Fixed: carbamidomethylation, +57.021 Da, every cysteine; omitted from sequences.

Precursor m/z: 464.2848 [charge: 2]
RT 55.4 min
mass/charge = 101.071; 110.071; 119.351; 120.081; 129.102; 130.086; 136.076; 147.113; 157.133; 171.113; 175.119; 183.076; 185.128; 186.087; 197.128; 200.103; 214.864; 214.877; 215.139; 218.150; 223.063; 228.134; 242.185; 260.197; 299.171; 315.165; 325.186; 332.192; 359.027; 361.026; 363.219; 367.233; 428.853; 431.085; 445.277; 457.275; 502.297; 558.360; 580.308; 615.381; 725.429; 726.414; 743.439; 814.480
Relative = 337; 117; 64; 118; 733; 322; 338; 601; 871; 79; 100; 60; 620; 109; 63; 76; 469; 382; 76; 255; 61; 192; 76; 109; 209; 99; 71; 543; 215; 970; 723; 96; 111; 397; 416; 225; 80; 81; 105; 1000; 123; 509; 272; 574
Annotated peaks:
147.113	y1+ +K
218.150	y2+ +A
332.192	y3+ +N
445.277	y4+ +I
558.360	y5+ +I
615.381	y6+ +G
743.439	y7+ +Q
814.480	y8+ +A
185.128	b2+ +IA
129.102	y1-H2O+
130.086	y1-NH3+
315.165	y3-NH3+
726.414	y7-NH3+
157.133	a2+
171.113	int. GI
186.087	int. QG
200.103	int. AQ
228.134	int. IN
299.171	int. QGI
101.071	imm. Q
Ranked matches: {"IAQGIINAK": "99%"}
Error: +0.1 ppm
Bonds covered: 8 of 8
From protein: Lon protease (lon, B9L9C5)
Precursor neutral mass: 926.555 Da
Order not fixed by the main ion series: none

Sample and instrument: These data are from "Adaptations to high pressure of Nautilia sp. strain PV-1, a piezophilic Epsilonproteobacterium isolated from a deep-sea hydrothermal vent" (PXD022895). Taxonomy: Nautilia sp. PV-1. Sample conditions: strain: PV-1; material: cells; genome: NZ_CP026530. Enzymatic digestion was performed using trypsin. Instrument | Q Exactive HF.